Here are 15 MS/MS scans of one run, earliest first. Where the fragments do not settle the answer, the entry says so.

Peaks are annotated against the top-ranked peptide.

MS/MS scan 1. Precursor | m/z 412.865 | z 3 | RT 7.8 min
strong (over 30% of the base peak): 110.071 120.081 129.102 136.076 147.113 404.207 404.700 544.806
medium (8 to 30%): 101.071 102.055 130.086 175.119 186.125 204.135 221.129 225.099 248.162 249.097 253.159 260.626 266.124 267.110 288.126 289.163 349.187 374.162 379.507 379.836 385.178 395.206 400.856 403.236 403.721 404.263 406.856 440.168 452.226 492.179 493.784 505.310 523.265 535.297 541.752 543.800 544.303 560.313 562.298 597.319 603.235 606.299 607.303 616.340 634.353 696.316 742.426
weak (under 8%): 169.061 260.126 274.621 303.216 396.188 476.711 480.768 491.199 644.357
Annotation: 101.07 [imm. Q] | 102.06 [imm. E] | 110.07 [imm. H] | 136.08 [imm. Y] | 175.12 [y1] | 249.10 [b2-17] | 253.16 [y4^2] | 266.12 [b2] | 303.22 [y2] | 404.26 [y3] | 440.17 [b3] | 505.31 [y4] | 541.75 [y8-17^2] | 603.24 [b4] | 616.34 [y5-18] | 634.35 [y5]
Proposed peptide: HQC[+71.0371]YETTKR
Estimated probability: 90%
Also possible: none in contention
From protein: Ferrochelatase (hemH, F0R9N5); Residues: 225-233; Protein's organism: Cellulophaga lytica; Observed mass: 1235.573 Da

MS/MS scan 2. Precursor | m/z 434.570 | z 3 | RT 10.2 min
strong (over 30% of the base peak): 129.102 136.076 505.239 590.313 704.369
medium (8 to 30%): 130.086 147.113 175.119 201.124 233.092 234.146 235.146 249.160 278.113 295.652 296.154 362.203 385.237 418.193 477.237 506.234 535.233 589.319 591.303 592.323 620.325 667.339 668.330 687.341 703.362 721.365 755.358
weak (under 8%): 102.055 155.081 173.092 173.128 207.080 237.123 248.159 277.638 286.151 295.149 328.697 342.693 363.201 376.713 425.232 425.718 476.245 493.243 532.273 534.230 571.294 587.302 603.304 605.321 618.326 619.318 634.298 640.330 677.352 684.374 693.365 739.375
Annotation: 102.06 [imm. E] | 175.12 [y1] | 277.64 [b5-17^2] | 286.15 [b5^2] | 342.69 [b6^2] | 505.24 [y5] | 571.29 [b5] | 587.30 [y11^2] | 618.33 [y6] | 684.37 [b6]
Proposed peptide: KNRGDLLSGGER
Estimated probability: 90%
Also possible: none in contention
Modified residues: none; From protein: Fe(3+)-transporting ATPase (Celly_0034, F0RFC7); Residues: 133-144; Protein's organism: Cellulophaga lytica; Observed mass: 1300.688 Da

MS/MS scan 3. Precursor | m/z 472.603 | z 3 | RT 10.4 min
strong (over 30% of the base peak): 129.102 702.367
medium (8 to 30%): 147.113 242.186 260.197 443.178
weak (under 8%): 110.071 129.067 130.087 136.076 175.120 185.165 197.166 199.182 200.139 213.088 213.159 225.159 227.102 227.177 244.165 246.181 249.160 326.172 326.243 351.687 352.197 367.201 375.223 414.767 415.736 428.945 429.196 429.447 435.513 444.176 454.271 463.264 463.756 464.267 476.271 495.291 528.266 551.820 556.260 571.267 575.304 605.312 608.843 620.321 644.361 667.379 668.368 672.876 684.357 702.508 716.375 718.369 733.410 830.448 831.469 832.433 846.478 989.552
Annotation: 129.07 [b2] | 129.10 [y1-18] | 130.09 [y1-17] | 147.11 [y1] | 260.20 [y2] | 495.29 [y9^2] | 551.82 [y10^2] | 608.84 [y11^2] | 644.36 [y12^2] | 672.88 [y13^2] | 989.55 [y9]
Proposed peptide: AGANLSAADKEKLK
Estimated probability: 90%
Also possible: none in contention
Modified residues: none; From protein: Dipeptidyl carboxypeptidase (Celly_2846, F0RBL3); Residues: 178-191; Protein's organism: Cellulophaga lytica; Observed mass: 1414.787 Da
Likely interfering peptide: LKPETDLK (2+, m/z 472.28): 242.19 [b2] | 375.22 [y3] | 476.27 [y4] | 605.31 [y5] | 684.36 [b6] | 702.37 [y6]

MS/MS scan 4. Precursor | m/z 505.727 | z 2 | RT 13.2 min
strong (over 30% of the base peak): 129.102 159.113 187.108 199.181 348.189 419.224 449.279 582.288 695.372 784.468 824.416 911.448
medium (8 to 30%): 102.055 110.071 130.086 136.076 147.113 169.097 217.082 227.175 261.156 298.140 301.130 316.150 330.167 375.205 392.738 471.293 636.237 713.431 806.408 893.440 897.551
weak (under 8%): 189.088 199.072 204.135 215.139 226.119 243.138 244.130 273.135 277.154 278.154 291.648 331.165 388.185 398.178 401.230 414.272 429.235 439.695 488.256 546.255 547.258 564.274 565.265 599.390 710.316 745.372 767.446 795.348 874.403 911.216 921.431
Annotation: 110.07 [imm. H] | 129.10 [y1-18] | 130.09 [y1-17] | 136.08 [imm. Y] | 147.11 [y1] | 273.14 [a2] | 278.15 [y2] | 301.13 [b2] | 375.21 [y3] | 547.26 [y5] | 636.24 [b5] | 710.32 [y6]
Proposed peptide: HYYGDPMK
Estimated probability: 90%
Also possible: none in contention
Modified residues: none; From protein: Peptidoglycan-binding lysin domain protein (Celly_0179, F0RGI9); Residues: 90-97; Protein's organism: Cellulophaga lytica; Observed mass: 1009.439 Da
Likely interfering peptide: VSELYASNK (2+, m/z 505.76): 187.11 [b2] | 261.16 [y2] | 316.15 [b3] | 348.19 [y3] | 419.22 [y4] | 429.24 [b4] | 582.29 [y5] | 695.37 [y6] | 824.42 [y7] | 911.45 [y8]

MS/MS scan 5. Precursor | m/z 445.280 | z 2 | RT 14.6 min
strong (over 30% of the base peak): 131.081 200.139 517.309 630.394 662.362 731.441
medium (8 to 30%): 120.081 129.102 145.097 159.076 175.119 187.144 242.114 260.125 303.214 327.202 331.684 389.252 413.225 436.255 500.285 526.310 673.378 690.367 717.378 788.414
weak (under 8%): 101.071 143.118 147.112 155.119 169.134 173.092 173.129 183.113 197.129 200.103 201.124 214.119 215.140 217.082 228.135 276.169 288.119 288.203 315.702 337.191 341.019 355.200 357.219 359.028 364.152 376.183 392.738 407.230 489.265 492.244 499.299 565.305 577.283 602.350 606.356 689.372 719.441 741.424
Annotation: 129.10 [y1-18] | 143.12 [a2] | 147.11 [y1] | 407.23 [y3] | 606.36 [y5] | 719.44 [y6]
Proposed peptide: GLLAKPYK
Estimated probability: 70%
Also possible: none in contention
Observed mass: 888.545 Da
Likely interfering peptide: SATIQTIR (2+, m/z 445.26): 159.08 [b2] | 175.12 [y1] | 260.13 [b3] | 288.20 [y2] | 389.25 [y3] | 517.31 [y4] | 630.39 [y5] | 731.44 [y6]

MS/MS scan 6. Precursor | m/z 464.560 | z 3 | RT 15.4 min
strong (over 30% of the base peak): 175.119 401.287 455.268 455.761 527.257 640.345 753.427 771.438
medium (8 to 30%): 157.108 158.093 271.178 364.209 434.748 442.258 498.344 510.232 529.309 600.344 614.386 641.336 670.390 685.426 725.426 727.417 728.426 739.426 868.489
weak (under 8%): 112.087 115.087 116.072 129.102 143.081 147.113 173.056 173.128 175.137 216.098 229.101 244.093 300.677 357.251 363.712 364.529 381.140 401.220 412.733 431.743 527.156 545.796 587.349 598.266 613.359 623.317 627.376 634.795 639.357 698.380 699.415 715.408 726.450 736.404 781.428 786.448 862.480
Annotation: 112.09 [imm. R-17] | 157.11 [y1-18] | 158.09 [y1-17] | 175.12 [y1] | 300.68 [y5^2] | 381.14 [b4-18] | 431.74 [y7^2] | 529.31 [y4] | 600.34 [y5] | 699.42 [y6] | 862.48 [y7]
Proposed peptide: EGDPMYVAPEKR
Estimated probability: 90%
Also possible: none in contention
Modified residues: none; From protein: Endothelin-converting enzyme 1 (Celly_1578, F0RA58); Residues: 679-690; Protein's organism: Cellulophaga lytica; Observed mass: 1390.658 Da
Likely interfering peptide: RTGPDLLR (2+, m/z 464.27): 401.29 [y3] | 527.26 [b5] | 640.35 [b6] | 670.39 [y6] | 753.43 [b7] | 771.44 [y7]

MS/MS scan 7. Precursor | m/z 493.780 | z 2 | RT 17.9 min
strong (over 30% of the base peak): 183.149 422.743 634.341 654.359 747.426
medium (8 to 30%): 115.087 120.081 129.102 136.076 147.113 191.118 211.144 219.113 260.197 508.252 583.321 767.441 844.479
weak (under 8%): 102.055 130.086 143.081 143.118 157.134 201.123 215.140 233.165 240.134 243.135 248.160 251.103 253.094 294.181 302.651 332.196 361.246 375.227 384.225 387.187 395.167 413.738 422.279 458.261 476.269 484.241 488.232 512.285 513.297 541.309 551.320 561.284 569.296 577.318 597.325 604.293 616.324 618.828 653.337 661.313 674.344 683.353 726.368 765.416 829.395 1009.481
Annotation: 115.09 [a2] | 129.10 [y1-18] | 130.09 [y1-17] | 143.08 [b2] | 147.11 [y1] | 183.15 [internal PI-28] | 211.14 [internal PI] | 215.14 [internal LT] | 240.13 [b3] | 248.16 [y2] | 361.25 [y3] | 387.19 [internal IGTD] | 413.74 [y8-18^2] | 422.74 [y8^2] | 458.26 [y9^2] | 476.27 [y4] | 484.24 [internal PIGTD] | 577.32 [y5] | 597.33 [internal PIGTDL] | 616.32 [y6-18] | 634.34 [y6] | 747.43 [y7] | 844.48 [y8]
Proposed peptide: AAPIGTDLTK
Estimated probability: 99%
Also possible: none in contention
Modified residues: none; From protein: OmpA/MotB domain protein (Celly_0087, F0RFW2); Residues: 521-530; Protein's organism: Cellulophaga lytica; Observed mass: 985.545 Da

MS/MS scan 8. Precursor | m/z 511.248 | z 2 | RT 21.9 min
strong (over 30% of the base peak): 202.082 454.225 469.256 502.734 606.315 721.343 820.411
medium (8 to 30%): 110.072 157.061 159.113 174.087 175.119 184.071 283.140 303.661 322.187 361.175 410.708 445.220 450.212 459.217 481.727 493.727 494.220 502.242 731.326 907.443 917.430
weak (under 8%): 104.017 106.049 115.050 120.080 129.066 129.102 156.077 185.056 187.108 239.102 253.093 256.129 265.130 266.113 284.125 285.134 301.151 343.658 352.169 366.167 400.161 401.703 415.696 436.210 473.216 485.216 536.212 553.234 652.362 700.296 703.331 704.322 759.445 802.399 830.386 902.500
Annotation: 110.07 [imm. H] | 120.08 [imm. F] | 159.11 [internal SV-28] | 174.09 [a2] | 175.12 [y1] | 184.07 [b2-18] | 185.06 [b2-17] | 187.11 [internal SV] | 202.08 [b2] | 253.09 [internal DH] | 283.14 [b3-18] | 284.13 [b3-17] | 285.13 [internal HF] | 301.15 [b3] | 303.66 [y4^2] | 322.19 [y2] | 352.17 [y5-18^2] | 361.18 [y5^2] | 400.16 [internal DHF] | 401.70 [y6-18^2] | 410.71 [y6^2] | 445.22 [y7-18^2] | 454.23 [y7^2] | 469.26 [y3] | 502.24 [prec-18^2] | 502.73 [prec-17^2] | 536.21 [b5-17] | 553.23 [b5] | 606.32 [y4] | 703.33 [y5-18] | 704.32 [y5-17] | 721.34 [y5] | 802.40 [y6-18] | 820.41 [y6] | 907.44 [y7]
Proposed peptide: NSVDHFFR
Estimated probability: 99%
Also possible: none in contention
Modified residues: none; From protein: Uroporphyrinogen III synthase HEM4 (Celly_0988, F0RE55); Residues: 68-75; Protein's organism: Cellulophaga lytica; Observed mass: 1020.481 Da

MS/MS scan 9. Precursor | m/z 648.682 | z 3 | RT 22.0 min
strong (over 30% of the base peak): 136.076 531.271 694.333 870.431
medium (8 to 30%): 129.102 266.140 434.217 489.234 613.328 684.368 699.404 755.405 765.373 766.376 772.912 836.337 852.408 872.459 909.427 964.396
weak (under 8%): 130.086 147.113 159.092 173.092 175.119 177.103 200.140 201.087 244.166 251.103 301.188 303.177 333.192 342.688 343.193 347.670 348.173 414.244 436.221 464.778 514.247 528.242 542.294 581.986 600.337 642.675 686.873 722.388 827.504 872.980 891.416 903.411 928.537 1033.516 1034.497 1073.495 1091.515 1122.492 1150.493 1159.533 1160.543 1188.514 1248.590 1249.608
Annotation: 129.10 [y1-18] | 130.09 [y1-17] | 147.11 [y1] | 173.09 [a2] | 201.09 [b2] | 244.17 [y2] | 301.19 [y3] | 464.78 [y9^2] | 581.99 [y17^3] | 600.34 [y6] | 642.68 [prec-18^3] | 686.87 [y13^2] | 699.40 [y7] | 722.39 [y14^2] | 772.91 [y15^2] | 827.50 [y8] | 903.41 [b9]
Proposed peptide: AEAKTATDDLTKVEGIGPK
Estimated probability: 90%
Also possible: none in contention
Modified residues: none; From protein: Small ribosomal subunit protein uS2 (rpsB, F0RC28); Residues: 252-270; Protein's organism: Cellulophaga lytica; Observed mass: 1943.024 Da
Likely interfering peptide: KVDAQAAADYGSAYPMGAR (3+, m/z 647.98): 175.12 [y1] | 303.18 [y3] | 434.22 [y4] | 531.27 [y5] | 542.29 [b5] | 613.33 [b6] | 684.37 [b7] | 694.33 [y6] | 755.41 [b8] | 765.37 [y7] | 852.41 [y8] | 870.43 [b9] | 909.43 [y9] | 1248.59 [b13]

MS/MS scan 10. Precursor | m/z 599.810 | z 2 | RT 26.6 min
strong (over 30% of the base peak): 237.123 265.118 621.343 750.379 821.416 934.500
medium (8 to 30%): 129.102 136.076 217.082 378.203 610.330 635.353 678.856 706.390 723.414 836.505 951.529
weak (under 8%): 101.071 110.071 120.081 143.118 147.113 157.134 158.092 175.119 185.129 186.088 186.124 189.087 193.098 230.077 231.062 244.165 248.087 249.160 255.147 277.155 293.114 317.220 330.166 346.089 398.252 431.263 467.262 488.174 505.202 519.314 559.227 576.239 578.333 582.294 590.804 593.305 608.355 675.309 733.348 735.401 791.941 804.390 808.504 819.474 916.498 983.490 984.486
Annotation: 101.07 [a1] | 230.08 [y2-18] | 231.06 [y2-17] | 248.09 [y2] | 346.09 [y3-17] | 398.25 [b3] | 467.26 [b8-18^2] | 590.80 [prec-18^2] | 593.31 [b5-17] | 610.33 [b5] | 706.39 [b6-17] | 723.41 [b6] | 808.50 [a7] | 819.47 [b7-17] | 836.51 [b7] | 934.50 [b8-17] | 951.53 [b8]
Proposed peptide: QLRPDLLDND
Estimated probability: 99%
Also possible: none in contention
Modified residues: none; From protein: tRNA (guanine-N(1)-)-methyltransferase (trmD, F0RFA5); Residues: 217-226; Protein's organism: Cellulophaga lytica; Observed mass: 1197.605 Da
Likely interfering peptide: TYLANGFNAVK (2+, m/z 599.32): 147.11 [y1] | 265.12 [b2] | 317.22 [y3] | 378.20 [b3] | 431.26 [y4] | 578.33 [y5] | 635.35 [y6]

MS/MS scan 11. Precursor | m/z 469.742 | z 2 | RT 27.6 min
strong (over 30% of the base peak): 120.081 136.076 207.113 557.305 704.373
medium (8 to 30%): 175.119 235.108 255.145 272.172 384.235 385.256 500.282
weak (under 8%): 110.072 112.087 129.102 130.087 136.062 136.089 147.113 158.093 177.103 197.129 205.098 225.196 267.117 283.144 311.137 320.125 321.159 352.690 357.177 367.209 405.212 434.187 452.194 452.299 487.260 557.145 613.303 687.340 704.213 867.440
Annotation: 112.09 [imm. R-17] | 120.08 [imm. F] | 136.08 [imm. Y] | 158.09 [y1-17] | 175.12 [y1] | 177.10 [internal FG-28] | 205.10 [internal FG] | 207.11 [a2] | 235.11 [b2] | 255.15 [y2-17] | 272.17 [y2] | 283.14 [internal YF-28] | 311.14 [internal YF] | 320.13 [internal FGD] | 352.69 [y6^2] | 385.26 [y3] | 500.28 [y4] | 557.31 [y5] | 687.34 [y6-17] | 704.37 [y6] | 867.44 [y7]
Proposed peptide: AYFGDLPR
Estimated probability: 99%
Also possible: none in contention
Modified residues: none; From protein: Secreted protein (Celly_1097, F0RFH8); Residues: 83-90; Protein's organism: Cellulophaga lytica; Observed mass: 937.469 Da

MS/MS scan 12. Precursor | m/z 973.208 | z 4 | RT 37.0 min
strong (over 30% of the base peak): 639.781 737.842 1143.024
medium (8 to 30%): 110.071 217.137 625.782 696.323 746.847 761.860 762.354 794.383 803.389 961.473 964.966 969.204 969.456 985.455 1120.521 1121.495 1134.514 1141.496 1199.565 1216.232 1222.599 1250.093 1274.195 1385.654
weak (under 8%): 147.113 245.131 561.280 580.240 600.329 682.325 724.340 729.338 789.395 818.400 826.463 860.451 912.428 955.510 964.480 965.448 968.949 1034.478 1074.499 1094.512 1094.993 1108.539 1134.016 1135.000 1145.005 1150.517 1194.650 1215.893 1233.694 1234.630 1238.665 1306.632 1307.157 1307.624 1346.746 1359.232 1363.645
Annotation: 110.07 [imm. H] | 147.11 [y1] | 217.14 [a2] | 245.13 [b2] | 580.24 [internal PGFYD] | 639.78 [b11^2] | 682.33 [y12^2] | 696.32 [b12^2] | 737.84 [b13-18^2] | 746.85 [b13^2] | 762.35 [y20^3] | 794.38 [b14-18^2] | 803.39 [b14^2] | 968.95 [prec-17^4] | 969.20 [prec-17^4 iso1] | 969.46 [prec-17^4 iso2] | 1034.48 [y9] | 1074.50 [y28^3] | 1094.51 [y19^2] | 1134.02 [y20-18^2] | 1134.51 [y20-17^2] | 1141.50 [b10] | 1143.02 [y20^2] | 1199.57 [b21^2] | 1215.89 [y32^3] | 1216.23 [y32^3 iso1] | 1234.63 [y11] | 1250.09 [y22^2] | 1306.63 [y23^2] | 1363.65 [y12]
Proposed peptide: MISSLHDENNHITIPGFYDNVEELSAEERAEMAK
Estimated probability: 90%
Also possible: none in contention
Modified residues: none; From protein: Beta-Ala-His dipeptidase (Celly_1612, F0RA92); Residues: 236-269; Protein's organism: Cellulophaga lytica; Observed mass: 3888.803 Da

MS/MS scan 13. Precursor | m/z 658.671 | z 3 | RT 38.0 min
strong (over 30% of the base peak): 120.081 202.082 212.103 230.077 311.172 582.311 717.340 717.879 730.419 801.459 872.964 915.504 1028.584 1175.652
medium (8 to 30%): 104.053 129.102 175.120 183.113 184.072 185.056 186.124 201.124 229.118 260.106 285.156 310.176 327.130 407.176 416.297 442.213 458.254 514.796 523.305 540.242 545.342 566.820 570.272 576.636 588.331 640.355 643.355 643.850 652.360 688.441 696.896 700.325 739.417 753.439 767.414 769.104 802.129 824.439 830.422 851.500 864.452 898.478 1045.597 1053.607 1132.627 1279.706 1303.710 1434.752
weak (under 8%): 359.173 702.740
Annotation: 104.05 [imm. M] | 120.08 [imm. F] | 175.12 [y1] | 202.08 [a2] | 212.10 [internal PN] | 230.08 [b2] | 260.11 [internal MQ] | 311.17 [internal PNV] | 327.13 [b3] | 359.17 [internal VMQ] | 407.18 [internal MQF] | 416.30 [y3] | 442.21 [internal PNVM] | 458.25 [y8^2] | 514.80 [y9^2] | 540.24 [b5] | 545.34 [y4] | 570.27 [internal PNVMQ] | 582.31 [y15^3] | 588.33 [y10^2] | 643.36 [y11-18^2] | 643.85 [y11-17^2] | 652.36 [y11^2] | 717.34 [internal PNVMQF] | 717.88 [y12^2] | 730.42 [y6] | 767.41 [y13^2] | 801.46 [y7] | 824.44 [y14^2] | 864.45 [y15-17^2] | 872.96 [y15^2] | 898.48 [y8-17] | 915.50 [y8] | 1028.58 [y9] | 1175.65 [y10] | 1303.71 [y11] | 1434.75 [y12]
Proposed peptide: NDPNVMQFINAANEKLR
Estimated probability: 99%
Also possible: none in contention
Modified residues: none; From protein: Multifunctional fusion protein (secD, F0RGC4); Residues: 252-268; Protein's organism: Cellulophaga lytica; Observed mass: 1972.991 Da

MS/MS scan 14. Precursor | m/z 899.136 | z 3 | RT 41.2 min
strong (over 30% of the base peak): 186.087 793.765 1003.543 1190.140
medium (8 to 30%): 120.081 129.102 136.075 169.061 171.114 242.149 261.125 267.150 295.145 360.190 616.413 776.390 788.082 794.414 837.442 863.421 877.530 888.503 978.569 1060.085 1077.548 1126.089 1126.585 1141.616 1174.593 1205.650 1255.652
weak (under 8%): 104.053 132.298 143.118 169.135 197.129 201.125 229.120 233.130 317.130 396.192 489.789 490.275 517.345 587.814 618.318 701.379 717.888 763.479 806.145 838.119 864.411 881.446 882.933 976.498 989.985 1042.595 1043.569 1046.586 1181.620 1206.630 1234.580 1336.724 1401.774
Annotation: 104.05 [imm. M] | 120.08 [imm. F] | 129.10 [y1-18] | 136.08 [imm. Y] | 169.06 [b2-17] | 186.09 [b2] | 201.13 [internal VT] | 233.13 [internal PY-28] | 261.13 [internal PY] | 317.13 [b3] | 489.79 [y8^2] | 517.35 [y4] | 616.41 [y5] | 763.48 [y6] | 837.44 [y21^3] | 877.53 [y7] | 888.50 [y15^2] | 978.57 [y8] | 1003.54 [y17^2] | 1060.09 [y18^2] | 1141.62 [y19^2] | 1181.62 [y20-17^2] | 1190.14 [y20^2] | 1205.65 [y10-17] | 1255.65 [y21^2] | 1336.72 [y12]
Proposed peptide: ANMPYITERWPGGMLTNFVTIRK
Estimated probability: 99%
Also possible: none in contention
Modified residues: none; From protein: Small ribosomal subunit protein uS2 (rpsB, F0RC28); Residues: 88-110; Protein's organism: Cellulophaga lytica; Observed mass: 2694.386 Da

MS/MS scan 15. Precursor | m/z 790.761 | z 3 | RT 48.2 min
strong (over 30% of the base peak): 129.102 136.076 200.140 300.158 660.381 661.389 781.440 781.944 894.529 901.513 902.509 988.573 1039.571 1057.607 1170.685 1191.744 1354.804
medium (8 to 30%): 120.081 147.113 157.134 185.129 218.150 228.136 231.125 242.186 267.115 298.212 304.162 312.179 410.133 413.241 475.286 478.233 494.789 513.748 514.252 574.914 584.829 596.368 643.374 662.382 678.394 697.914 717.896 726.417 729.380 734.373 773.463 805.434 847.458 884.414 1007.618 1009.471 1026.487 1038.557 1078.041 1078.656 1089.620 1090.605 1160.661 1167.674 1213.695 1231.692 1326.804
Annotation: 120.08 [imm. F] | 129.10 [y1-18] | 147.11 [y1] | 200.14 [a2] | 228.14 [b2] | 242.19 [y2-18] | 494.79 [y8^2] | 884.41 [b8] | 988.57 [y8] | 1026.49 [b10] | 1089.62 [y9] | 1160.66 [y10] | 1213.70 [y11-18] | 1231.69 [y11]
Proposed peptide: NLQDGQIDAAIAATPLEIEFIK
Estimated probability: 90%
Also possible: none in contention
Modified residues: none; From protein: Transcriptional regulator, LysR family (Celly_2508, F0RI44); Residues: 135-156; Protein's organism: Cellulophaga lytica; Observed mass: 2369.261 Da

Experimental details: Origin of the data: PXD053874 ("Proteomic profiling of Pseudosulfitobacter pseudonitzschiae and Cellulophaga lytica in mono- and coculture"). The study covers Cellulophaga lytica and Pseudosulfitobacter pseudonitzschiae. The sample: material: cells from agar colonies; medium: RMAR agar (1.2% agar). The protein sample was treated with trypsin for digestion. Acquisition: HCD on Orbitrap Exploris 480.